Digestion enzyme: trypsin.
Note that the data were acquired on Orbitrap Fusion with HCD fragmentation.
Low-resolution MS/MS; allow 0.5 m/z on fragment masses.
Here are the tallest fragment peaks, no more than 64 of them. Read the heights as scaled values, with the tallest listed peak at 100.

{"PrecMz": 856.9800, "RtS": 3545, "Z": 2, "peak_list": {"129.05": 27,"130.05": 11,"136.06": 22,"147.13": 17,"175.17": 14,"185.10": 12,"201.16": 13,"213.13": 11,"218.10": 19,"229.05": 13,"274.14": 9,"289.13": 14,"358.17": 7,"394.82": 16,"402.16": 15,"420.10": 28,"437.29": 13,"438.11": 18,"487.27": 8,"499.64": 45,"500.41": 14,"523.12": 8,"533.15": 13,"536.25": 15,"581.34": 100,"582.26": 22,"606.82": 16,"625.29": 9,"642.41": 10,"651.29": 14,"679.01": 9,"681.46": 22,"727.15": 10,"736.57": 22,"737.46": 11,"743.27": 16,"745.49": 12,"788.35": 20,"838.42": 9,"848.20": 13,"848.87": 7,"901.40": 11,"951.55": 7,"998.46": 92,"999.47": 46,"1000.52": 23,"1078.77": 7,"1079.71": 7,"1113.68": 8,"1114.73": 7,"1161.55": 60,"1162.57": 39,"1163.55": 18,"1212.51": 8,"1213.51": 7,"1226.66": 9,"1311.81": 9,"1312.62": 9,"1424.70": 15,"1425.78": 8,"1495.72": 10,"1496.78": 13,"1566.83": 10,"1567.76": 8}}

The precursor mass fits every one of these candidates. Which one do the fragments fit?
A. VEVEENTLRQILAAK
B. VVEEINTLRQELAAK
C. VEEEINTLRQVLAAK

Pick C, VEEEINTLRQVLAAK.

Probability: 0.99
Matched peaks: 129.05 is y1-18, 147.13 is y1, 201.16 is a2 or y2-17, 218.10 is y2, 229.05 is b2, 289.13 is y3, 358.17 is b3, 402.16 is y4, 487.27 is b4, 606.82 is b10^2, 848.20 is precursor-18^2, 848.87 is precursor-17^2, 1113.68 is y10, 1114.73 is y10 M+1, 1212.51 is b10, 1213.51 is b10 M+1, 1226.66 is y11, 1424.70 is b12, 1425.78 is b12 M+1, 1495.72 is b13, 1566.83 is b14, 1567.76 is b14 M+1